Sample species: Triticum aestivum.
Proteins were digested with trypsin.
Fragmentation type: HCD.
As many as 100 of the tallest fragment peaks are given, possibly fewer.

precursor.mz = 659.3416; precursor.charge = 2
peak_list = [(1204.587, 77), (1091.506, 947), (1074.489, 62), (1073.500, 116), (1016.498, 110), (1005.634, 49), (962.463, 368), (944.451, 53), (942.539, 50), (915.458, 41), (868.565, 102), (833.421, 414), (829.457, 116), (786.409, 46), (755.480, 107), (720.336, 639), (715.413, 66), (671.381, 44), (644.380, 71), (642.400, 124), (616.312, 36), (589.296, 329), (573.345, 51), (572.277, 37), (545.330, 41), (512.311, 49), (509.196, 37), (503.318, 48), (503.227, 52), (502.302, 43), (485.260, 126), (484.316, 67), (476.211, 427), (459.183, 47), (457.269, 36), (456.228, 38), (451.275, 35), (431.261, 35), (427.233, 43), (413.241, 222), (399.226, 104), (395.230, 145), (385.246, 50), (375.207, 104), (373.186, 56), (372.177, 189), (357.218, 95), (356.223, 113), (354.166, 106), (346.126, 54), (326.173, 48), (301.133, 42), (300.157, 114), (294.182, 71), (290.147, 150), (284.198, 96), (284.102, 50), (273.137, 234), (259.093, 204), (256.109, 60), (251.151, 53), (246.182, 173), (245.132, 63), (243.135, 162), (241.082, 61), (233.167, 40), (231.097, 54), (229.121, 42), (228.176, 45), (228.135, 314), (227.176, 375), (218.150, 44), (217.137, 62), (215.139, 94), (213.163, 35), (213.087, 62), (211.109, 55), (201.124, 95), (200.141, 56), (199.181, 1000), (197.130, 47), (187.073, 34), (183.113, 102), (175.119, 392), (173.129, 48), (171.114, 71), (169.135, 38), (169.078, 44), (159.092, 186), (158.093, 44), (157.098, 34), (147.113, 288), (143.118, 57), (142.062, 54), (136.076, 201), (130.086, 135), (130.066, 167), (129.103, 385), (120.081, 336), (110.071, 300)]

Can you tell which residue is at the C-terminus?
Arginine (R)

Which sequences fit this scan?
LIEEIMIGEDR (confidence 0.99)

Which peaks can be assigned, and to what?
int(IG-CO) 143.118 | y_1-NH3 158.093 | int(IG) 171.114 | y_1 175.119 | int(GE) 187.073 | a_2 199.181 | int(IE-CO) 215.139 | int(IM-CO) 217.137 | b_2 227.176 | int(EE-CO) 231.097 | int(EE-H2O) 241.082 | int(IE) 243.135 | int(IM) 245.132 | int(EE) 259.093 | y_2 290.147 | int(IGE) 300.157 | int(IEE-H2O) 354.166 | int(IEE) 372.177 | a_4 457.269 | y_4-NH3 459.183 | y_4 476.211 | b_4 485.260 | y_5 589.296 | y_6 720.336 | y_7 833.421 | y_8-H2O 944.451 | y_8 962.463 | y_9-H2O 1073.500 | y_9-NH3 1074.489 | y_9 1091.506 | y_10 1204.587

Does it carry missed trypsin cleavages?
No missed sites.

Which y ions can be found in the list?
y1, y2, y4, y5, y6, y7, y8, y9 and y10.

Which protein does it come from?
T-complex protein 1 subunit beta (CFC21_073021, A0A9R1HL64), residues 347 to 357; number of other genes with the same peptide: 6.